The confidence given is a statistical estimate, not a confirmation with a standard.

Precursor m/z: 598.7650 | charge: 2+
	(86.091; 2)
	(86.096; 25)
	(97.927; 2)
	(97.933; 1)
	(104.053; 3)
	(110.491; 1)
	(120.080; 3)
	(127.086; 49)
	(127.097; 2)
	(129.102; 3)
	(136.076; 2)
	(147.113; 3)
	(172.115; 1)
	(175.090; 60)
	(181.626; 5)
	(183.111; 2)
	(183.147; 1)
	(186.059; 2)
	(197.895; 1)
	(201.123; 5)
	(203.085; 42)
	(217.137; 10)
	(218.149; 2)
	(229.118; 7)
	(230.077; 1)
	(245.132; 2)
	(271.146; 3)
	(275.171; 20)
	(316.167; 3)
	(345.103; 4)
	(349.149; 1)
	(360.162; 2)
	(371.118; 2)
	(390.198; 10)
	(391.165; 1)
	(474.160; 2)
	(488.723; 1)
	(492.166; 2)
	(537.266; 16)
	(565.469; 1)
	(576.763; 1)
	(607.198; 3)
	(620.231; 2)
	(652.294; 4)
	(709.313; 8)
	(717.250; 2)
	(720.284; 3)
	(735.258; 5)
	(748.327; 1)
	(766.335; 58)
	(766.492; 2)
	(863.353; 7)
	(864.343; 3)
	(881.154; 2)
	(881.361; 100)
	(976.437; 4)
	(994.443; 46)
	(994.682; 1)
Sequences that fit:
1. AMIDGGDFDGAK | 0.99
Modified residues: none | Chemical formula: C50H77N13O19S | Theoretical neutral mass: 1195.5179 Da | Matched intensity: 81% | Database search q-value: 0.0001 | Precursor neutral mass: 1195.515 Da
Peaks accounted for: 147.113 -> y1 | 218.149 -> y2 | 275.171 -> y3 | 390.198 -> y4 | 537.266 -> y5 | 652.294 -> y6 | 709.313 -> y7 | 766.335 -> y8 | 881.361 -> y9 | 994.443 -> y10 | 203.085 -> b2 | 316.167 -> b3 | 129.102 -> y1-18 | 201.123 -> y2-17 | 748.327 -> y8-18 | 863.353 -> y9-18 | 864.343 -> y9-17 | 976.437 -> y10-18 | 488.723 -> y10-18^2 | 175.090 -> a2 | 217.137 -> internal MI-28 | 229.118 -> internal ID | 230.077 -> internal DGG | 245.132 -> internal MI | 345.103 -> internal DGGD | 86.096 -> immonium L/I | 104.053 -> immonium M | 120.080 -> immonium F

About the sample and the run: The sample is from Arabidopsis thaliana. The sample: genotype: DCS1 overexpression (YFP tag); treatment: immunoprecipitation bait DCS1 (YFP tag). Proteins were proteolysed with trypsin. Run on Orbitrap Fusion, fragmented with HCD.